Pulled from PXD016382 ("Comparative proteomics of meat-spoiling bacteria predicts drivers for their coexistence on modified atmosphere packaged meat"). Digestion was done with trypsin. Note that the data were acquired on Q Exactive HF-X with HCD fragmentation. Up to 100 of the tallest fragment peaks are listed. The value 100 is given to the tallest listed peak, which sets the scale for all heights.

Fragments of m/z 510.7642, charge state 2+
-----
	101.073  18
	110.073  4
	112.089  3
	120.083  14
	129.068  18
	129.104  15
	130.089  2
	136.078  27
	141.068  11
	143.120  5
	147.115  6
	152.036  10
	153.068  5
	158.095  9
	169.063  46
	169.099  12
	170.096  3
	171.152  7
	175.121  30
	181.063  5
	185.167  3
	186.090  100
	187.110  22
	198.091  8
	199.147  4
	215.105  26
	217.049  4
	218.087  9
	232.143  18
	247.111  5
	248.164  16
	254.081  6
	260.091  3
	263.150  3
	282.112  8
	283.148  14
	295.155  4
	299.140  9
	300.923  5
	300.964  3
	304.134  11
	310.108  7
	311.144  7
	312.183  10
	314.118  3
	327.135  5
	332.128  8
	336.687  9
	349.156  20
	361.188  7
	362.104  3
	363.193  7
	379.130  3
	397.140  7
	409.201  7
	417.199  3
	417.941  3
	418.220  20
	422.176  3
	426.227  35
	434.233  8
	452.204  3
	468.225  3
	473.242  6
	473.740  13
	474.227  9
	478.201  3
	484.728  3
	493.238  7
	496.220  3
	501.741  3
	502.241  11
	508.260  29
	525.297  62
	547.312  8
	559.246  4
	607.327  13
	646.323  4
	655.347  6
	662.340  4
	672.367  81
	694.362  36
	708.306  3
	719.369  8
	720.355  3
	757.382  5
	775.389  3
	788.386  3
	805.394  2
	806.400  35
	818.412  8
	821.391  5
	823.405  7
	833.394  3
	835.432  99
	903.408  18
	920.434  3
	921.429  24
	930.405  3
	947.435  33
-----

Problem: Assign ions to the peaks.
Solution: y_1 (175.121) | y_2 (312.183) | y_3 (426.227) | y_4 (525.297) | y_4^2+ (263.150) | y_5 (672.367) | y_5^2+ (336.687) | y_6 (835.432) | y_6^2+ (418.220) | b_2 (186.090) | b_3 (349.156) | y_2-NH3 (295.155) | y_3-NH3 (409.201) | y_5-NH3 (655.347) | y_6-NH3 (818.412) | y_7-NH3^2+ (473.740) | b_2-NH3 (169.063) | b_3-NH3 (332.128) | a_2 (158.095) | YF-CO internal (283.148) | YF internal (311.144) | imm Q (101.073) | imm H (110.073) | imm R-NH3 (112.089) | imm F (120.083) | imm Y (136.078)

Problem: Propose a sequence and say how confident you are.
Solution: GQYFVNHR 99%

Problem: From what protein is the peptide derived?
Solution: Small ribosomal subunit protein uS2 (rpsB, A0A2R7ZZQ9, Carnobacterium divergens), residues 88 to 95 (other genes whose proteins hold it: 1).

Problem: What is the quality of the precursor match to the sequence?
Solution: The expected m/z is 510.7541, making the error +19.7 ppm.